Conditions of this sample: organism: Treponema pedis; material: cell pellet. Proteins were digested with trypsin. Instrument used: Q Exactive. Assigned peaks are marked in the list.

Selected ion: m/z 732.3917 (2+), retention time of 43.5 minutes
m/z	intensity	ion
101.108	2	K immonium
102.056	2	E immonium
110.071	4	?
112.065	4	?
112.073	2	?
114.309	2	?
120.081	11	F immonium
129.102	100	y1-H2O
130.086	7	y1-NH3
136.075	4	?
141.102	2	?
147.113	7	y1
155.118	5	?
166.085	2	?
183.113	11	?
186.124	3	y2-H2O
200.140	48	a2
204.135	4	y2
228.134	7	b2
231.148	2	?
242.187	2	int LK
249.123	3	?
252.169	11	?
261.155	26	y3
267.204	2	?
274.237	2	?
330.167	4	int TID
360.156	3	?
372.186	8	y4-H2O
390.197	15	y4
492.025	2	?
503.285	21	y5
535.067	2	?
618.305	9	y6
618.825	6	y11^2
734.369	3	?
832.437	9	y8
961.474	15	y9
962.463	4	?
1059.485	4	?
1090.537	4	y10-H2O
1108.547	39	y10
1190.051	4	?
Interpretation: NLKFETIDLEGGK
Estimated confidence: 0.99
Not ruled out: none
Modifications: none
Molecular formula: C65H106N16O22
Monoisotopic mass: 1462.7668 Da
Cleavages seen: 10 of 12
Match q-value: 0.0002
Protein: Thioredoxin domain-containing protein (TPE_2389, S6A1R6)
Measured neutral mass: 1462.769 Da
Residues the ladder does not order: N1-L2, T6-I7